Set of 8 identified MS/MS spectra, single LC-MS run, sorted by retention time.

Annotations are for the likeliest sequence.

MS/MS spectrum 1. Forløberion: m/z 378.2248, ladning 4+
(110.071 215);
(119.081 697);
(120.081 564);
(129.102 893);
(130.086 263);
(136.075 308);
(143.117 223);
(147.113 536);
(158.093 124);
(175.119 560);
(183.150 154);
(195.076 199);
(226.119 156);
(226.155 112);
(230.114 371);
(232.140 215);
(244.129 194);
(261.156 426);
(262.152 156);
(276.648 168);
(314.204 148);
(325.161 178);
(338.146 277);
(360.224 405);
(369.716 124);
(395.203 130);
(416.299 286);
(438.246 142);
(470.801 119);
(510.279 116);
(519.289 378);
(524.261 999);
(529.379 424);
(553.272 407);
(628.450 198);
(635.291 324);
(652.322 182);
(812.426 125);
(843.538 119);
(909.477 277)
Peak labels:
129.102  y_1-H2O
130.086  y_1-NH3
147.113  y_1
158.093  a_2
276.648  b_5-H2O 2+
314.204  y_9 3+
325.161  b_3-NH3
416.299  y_3
438.246  b_4-NH3
470.801  y_9 2+
529.379  y_4
553.272  b_5-NH3
628.450  y_5
843.538  y_8
Shortlist:
- QGRLDPGSAVLLRK (prob. 90%)
- KPIDQRLEGIVNK (prob. 5%)
Different peptides fit this precursor.
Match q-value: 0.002

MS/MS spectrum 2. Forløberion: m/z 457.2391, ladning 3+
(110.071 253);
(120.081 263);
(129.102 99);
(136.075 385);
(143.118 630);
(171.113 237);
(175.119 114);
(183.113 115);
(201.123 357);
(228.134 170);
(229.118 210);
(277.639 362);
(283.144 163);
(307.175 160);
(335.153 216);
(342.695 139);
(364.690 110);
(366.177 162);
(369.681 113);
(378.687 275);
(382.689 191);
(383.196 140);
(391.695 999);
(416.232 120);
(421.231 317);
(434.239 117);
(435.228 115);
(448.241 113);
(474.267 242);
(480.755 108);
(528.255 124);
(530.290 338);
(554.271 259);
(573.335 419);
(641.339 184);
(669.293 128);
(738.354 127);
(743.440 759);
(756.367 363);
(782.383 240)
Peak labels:
120.081  F immonium
136.075  Y immonium
175.119  y_1
283.144  a_2
416.232  y_8 2+
480.755  y_9 2+
530.290  y_10 2+
738.354  b_7
Shortlist:
- YFVEAGAMAVRR (prob. 90%)
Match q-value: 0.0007

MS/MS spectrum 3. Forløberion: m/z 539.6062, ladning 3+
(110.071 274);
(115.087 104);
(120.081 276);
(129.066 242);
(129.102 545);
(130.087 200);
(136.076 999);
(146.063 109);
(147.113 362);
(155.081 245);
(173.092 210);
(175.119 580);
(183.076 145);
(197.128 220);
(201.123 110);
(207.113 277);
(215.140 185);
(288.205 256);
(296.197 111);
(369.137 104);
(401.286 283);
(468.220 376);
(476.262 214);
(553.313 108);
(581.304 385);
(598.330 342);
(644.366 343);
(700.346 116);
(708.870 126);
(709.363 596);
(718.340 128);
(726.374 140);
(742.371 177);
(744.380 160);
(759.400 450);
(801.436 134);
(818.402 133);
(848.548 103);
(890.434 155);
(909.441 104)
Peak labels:
173.092  a_2
175.119  y_1
183.076  b_2-H2O
288.205  y_2
401.286  y_3
468.220  b_4-H2O
581.304  b_5-H2O
644.366  y_5
700.346  y_11-NH3 2+
708.870  y_11 2+
709.363  b_6-H2O
742.371  y_6-NH3
744.380  y_12 2+
759.400  y_6
890.434  y_7
Shortlist:
- EAERLQMDNELLR (prob. 99%)
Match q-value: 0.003

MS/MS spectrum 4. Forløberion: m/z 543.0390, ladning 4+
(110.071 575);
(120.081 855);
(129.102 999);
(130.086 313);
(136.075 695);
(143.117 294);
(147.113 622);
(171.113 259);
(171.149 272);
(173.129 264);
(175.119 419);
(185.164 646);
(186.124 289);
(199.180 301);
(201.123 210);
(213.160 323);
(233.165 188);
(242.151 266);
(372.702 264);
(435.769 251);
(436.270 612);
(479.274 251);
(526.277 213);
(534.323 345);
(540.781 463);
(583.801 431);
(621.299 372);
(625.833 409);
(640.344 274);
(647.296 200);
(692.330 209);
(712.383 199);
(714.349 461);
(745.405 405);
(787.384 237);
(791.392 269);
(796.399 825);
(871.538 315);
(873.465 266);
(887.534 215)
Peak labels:
120.081  F immonium
136.075  Y immonium
175.119  y_1
583.801  y_10 2+
640.344  y_11 2+
692.330  b_6
791.392  b_7
796.399  y_6
Shortlist:
- FKGEETVVIGQGKPYVFDR (prob. 90%)
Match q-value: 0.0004

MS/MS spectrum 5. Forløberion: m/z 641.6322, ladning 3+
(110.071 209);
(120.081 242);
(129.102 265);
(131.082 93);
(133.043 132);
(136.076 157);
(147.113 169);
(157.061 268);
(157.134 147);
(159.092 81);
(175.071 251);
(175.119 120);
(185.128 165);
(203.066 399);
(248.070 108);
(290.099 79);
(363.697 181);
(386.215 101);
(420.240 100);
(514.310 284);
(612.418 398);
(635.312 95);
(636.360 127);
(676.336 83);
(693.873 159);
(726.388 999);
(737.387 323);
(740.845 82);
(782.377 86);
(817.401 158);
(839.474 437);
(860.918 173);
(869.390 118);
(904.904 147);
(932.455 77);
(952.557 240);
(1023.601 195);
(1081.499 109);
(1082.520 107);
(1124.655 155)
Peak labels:
120.081  F immonium
133.043  C(cam) immonium
157.134  int. AI-CO
175.071  a_2
175.119  y_1
185.128  int. AI
203.066  b_2
248.070  int. SC(cam)
290.099  b_3
363.697  y_6 2+
386.215  y_3
420.240  y_7 2+
514.310  y_4
636.360  y_11 2+
693.873  y_12 2+
726.388  y_6
737.387  y_13 2+
817.401  y_14 2+
839.474  y_7
860.918  y_15 2+
952.557  y_8
1023.601  y_9
Shortlist:
- SDSC(cam)SDFTAILPDKPNR (prob. 99%)
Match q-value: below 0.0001

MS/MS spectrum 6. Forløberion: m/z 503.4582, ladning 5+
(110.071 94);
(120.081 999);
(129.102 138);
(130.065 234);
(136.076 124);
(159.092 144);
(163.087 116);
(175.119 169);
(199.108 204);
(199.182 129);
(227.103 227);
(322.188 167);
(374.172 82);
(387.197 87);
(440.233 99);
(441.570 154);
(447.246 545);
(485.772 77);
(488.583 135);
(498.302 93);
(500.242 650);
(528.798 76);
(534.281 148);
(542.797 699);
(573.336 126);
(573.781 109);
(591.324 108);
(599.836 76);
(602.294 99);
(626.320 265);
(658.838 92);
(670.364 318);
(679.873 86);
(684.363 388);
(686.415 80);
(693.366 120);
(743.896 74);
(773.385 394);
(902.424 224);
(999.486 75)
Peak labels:
110.071  H immonium
120.081  F immonium
159.092  W immonium
175.119  y_1
199.108  int. PE-CO
227.103  int. PE
374.172  int. FPE
387.197  y_5 2+
440.233  y_3
485.772  b_8 2+
498.302  b_4
500.242  y_7 2+
534.281  b_9-NH3 2+
542.797  b_9 2+
573.781  y_8 2+
591.324  b_10 2+
626.320  y_4
684.363  b_11 2+
773.385  y_5
902.424  y_6
999.486  y_7
Shortlist:
- LRLDTNTRNPWFPEFWQHR (prob. 99%)
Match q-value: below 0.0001

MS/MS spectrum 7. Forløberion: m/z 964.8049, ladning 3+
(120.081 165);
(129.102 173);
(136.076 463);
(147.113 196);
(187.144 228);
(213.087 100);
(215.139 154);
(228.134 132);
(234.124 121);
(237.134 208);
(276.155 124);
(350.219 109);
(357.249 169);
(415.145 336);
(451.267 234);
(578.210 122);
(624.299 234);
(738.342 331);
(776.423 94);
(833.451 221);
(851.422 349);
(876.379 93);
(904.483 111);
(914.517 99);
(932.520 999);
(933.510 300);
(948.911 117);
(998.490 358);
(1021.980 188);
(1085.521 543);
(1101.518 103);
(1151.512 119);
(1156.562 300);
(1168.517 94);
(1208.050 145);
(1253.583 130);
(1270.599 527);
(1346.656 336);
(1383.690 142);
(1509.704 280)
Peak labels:
120.081  F immonium
129.102  y_1-H2O
136.076  Y immonium
147.113  y_1
187.144  int. LT-CO
213.087  int. PD
215.139  int. LT
228.134  int. IN
237.134  b_2
276.155  y_2
350.219  b_3
415.145  int. PDSD
451.267  b_4
578.210  int. PDSDY
624.299  y_5
738.342  y_6
776.423  b_7
833.451  b_8
851.422  y_7
914.517  b_9-H2O
932.520  b_9
998.490  y_8
1021.980  y_18-NH3 2+
1085.521  y_9
1156.562  y_10
1253.583  y_11-NH3
1270.599  y_11
1346.656  b_13
1383.690  y_12
1509.704  b_14
Shortlist:
- VHLTPVEGVPDSDYINASFINGYQEK (prob. 99%)
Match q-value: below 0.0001

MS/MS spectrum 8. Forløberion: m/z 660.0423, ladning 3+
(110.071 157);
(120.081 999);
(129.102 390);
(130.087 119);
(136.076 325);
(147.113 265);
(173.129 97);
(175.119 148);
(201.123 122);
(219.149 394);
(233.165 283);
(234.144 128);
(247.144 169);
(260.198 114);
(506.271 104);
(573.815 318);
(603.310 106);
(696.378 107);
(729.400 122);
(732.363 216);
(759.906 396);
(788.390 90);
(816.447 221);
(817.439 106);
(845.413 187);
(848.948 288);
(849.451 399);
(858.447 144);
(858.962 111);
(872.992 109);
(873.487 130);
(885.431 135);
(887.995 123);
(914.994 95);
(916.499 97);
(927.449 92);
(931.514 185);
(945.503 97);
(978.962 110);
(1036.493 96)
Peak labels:
120.081  F immonium
129.102  y_1-H2O
130.087  y_1-NH3
136.076  Y immonium
147.113  y_1
234.144  y_2
573.815  b_9 2+
759.906  b_12 2+
816.447  b_13 2+
872.992  b_14 2+
873.487  b_14 2+ iso1
916.499  b_15 2+
Shortlist:
- RRLSEVIYEPFQLLSK (prob. 90%)
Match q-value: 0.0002

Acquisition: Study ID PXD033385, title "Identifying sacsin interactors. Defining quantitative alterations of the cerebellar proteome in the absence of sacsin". The study's record names Homo sapiens and Mus musculus. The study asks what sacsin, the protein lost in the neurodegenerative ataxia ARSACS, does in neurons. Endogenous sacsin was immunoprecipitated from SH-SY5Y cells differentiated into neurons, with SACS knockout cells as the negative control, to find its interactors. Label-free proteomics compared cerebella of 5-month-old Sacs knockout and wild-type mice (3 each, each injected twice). The sample: strain: C57BL/6; material: cerebellum; genotype: Sacs knockout; extract: whole tissue lysate (8 M urea); method: Orbitrap Exploris 480. Enzyme: trypsin. Fragmentation used: HCD.